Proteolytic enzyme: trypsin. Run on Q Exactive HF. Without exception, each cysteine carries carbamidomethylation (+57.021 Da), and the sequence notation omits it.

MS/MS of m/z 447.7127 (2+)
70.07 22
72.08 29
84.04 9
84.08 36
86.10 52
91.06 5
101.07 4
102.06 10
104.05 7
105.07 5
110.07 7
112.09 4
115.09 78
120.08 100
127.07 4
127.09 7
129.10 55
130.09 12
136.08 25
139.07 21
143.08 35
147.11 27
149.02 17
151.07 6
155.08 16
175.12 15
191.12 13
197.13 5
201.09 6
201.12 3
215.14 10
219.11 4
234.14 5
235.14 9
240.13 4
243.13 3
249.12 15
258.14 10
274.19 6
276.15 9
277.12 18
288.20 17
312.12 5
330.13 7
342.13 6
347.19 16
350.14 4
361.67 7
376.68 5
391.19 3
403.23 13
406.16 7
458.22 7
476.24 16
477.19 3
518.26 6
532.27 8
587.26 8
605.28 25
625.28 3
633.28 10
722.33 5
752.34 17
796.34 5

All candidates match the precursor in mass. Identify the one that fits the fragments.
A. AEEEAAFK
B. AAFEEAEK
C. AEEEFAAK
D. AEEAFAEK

Choice B, AAFEEAEK.

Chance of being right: 99%
Fragment ions: [(84.04, "imm E-H2O"), (84.08, "imm K-NH3"), (102.06, "imm E"), (115.09, "a2"), (120.08, "imm F"), (129.10, "y1-H2O"), (130.09, "y1-NH3"), (143.08, "b2"), (147.11, "y1"), (258.14, "y2-H2O"), (276.15, "y2"), (312.12, "int EEA-H2O"), (330.13, "int EEA"), (347.19, "y3"), (376.68, "y6++"), (406.16, "int FEE"), (458.22, "y4-H2O"), (476.24, "y4"), (587.26, "y5-H2O"), (605.28, "y5"), (752.34, "y6")]
Likely interfering peptide: VYDDEVR (2+, m/z 448.21): y1 175.12, y2 274.19, y3 403.23, y4 518.26, y5 633.28, y6 796.34